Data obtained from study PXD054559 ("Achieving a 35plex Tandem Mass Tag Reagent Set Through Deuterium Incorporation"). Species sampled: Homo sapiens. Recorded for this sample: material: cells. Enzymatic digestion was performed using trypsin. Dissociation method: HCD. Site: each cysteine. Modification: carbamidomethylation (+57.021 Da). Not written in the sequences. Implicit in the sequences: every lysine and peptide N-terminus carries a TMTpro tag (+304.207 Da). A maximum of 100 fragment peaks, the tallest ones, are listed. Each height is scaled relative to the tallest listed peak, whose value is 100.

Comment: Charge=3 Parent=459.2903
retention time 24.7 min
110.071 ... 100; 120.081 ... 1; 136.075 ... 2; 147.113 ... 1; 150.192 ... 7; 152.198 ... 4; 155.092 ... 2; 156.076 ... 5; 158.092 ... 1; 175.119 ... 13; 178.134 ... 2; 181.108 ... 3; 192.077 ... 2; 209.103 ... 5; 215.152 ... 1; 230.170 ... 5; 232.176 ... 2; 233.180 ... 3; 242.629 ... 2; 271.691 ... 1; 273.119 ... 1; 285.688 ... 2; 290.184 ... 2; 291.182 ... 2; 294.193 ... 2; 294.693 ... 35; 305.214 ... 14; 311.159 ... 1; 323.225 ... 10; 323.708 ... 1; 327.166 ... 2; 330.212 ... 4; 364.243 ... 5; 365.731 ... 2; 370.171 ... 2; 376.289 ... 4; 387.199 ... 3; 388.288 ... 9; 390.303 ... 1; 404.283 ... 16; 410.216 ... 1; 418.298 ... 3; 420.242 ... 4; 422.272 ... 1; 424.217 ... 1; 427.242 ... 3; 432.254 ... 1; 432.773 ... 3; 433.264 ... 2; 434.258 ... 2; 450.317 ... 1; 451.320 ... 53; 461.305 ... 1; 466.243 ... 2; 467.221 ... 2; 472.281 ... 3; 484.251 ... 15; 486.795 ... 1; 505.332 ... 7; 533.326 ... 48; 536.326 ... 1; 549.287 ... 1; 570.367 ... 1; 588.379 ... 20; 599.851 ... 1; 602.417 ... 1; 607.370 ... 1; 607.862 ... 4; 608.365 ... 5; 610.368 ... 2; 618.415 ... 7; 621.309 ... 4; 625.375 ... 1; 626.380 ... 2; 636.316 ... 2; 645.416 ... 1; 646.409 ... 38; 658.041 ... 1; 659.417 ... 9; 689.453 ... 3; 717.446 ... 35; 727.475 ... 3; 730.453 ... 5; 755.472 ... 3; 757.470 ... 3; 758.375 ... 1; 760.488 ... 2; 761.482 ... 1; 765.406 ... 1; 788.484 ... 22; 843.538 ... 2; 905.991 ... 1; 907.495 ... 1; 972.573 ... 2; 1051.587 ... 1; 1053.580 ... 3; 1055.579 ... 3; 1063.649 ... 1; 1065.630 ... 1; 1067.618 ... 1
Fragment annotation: 110.071 = Imm-H | 181.108 = int(AH-CO) | 209.103 = int(AH) | 294.693 = y2²⁺ | 305.214 = whole tag | 330.212 = y3²⁺ | 365.731 = y4²⁺ | 376.289 = a1 | 404.283 = b1 | 422.272 = y5²⁺ | 451.320 = y1 | 486.795 = y6²⁺ | 505.332 = a2 | 533.326 = b2 | 570.367 = y2-H2O | 588.379 = y2 | 618.415 = a3 | 646.409 = b3 | 659.417 = y3 | 689.453 = a4 | 717.446 = b4 | 730.453 = y4 | 760.488 = a5 | 788.484 = b5 | 843.538 = y5 | 972.573 = y6
Peptide call: VELAAHK, firm, 99%
Mods: only the fixed ones
Elemental formula: C50[13C]14H108N12[15N]4O16
Calculated monoisotopic mass: 1374.8480 Da
Share of listed intensity explained: 69%
Species: Homo sapiens
Neutral mass: 1374.849 Da